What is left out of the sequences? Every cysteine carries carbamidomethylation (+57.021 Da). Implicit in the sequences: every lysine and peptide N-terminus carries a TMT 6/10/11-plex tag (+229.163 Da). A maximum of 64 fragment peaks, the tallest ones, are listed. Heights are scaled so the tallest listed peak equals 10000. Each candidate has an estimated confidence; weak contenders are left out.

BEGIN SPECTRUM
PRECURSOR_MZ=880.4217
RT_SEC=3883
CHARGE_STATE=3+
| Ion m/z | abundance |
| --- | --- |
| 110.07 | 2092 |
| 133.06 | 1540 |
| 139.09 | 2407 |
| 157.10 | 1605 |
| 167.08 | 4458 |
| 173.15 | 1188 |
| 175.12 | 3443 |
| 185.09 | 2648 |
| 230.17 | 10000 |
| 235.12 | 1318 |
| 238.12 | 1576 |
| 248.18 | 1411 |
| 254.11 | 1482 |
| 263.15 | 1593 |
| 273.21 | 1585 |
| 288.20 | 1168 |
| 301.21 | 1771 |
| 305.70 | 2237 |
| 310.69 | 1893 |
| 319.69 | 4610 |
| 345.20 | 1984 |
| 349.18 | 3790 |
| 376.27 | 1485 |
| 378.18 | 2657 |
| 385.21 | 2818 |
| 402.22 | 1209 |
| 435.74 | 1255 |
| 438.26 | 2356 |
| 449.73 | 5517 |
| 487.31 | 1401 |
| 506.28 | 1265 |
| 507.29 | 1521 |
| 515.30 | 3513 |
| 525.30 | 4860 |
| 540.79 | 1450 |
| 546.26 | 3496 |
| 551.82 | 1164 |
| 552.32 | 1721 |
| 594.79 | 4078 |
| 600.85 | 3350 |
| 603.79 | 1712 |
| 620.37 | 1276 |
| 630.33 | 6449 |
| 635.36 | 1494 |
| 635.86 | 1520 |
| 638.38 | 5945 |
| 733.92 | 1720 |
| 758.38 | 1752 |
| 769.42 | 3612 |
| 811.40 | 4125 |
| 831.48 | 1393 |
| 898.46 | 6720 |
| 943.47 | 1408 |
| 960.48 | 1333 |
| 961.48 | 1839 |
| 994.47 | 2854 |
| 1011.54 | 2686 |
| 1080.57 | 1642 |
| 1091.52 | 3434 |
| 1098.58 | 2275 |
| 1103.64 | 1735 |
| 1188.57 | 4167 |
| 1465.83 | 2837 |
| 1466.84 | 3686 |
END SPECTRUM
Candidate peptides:
- AHSLMELSPSAPPGGS(+79.97)PHLDSSR [0.99]
Calculated mass: 2638.2414 Da; Matched intensity: 63%; Backbone bonds with an ion: 11 of 22; Source protein: Stromal interaction molecule 1 (STIM1, Q13586); Protein positions: 593-615; Taxon: Homo sapiens; Order not fixed by the main ion series: P9-S16, P17-D20
Assignments:
- 110.07: imm. H
- 157.10: internal-SP-CO
- 167.08: internal-SP-H2O
- 175.12: y1
- 185.09: internal-SP
- 230.17: intact tag
- 235.12: internal-PH
- 263.15: b3^2+
- 273.21: a1
- 301.21: b1
- 310.69: b4-H2O^2+
- 319.69: b4^2+
- 349.18: y3
- 385.21: b5^2+
- 438.26: b2
- 449.73: b6^2+
- 506.28: b7^2+
- 507.29: b3-H2O
- 525.30: b3
- 540.79: b8-H2O^2+
- 546.26: y11-H3PO4^2+
- 594.79: y12-H3PO4^2+
- 620.37: b4-H2O
- 638.38: b4
- 769.42: b5
- 811.40: y7
- 898.46: b6
- 994.47: y10-H3PO4
- 1011.54: b7
- 1080.57: b8-H2O
- 1091.52: y11-H3PO4
- 1098.58: b8
- 1188.57: y12-H3PO4

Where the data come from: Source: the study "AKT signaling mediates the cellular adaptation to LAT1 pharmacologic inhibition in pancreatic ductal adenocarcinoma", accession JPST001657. Organism(s): Homo sapiens. Cleavage enzyme: trypsin. Instrument of acquisition: Q Exactive.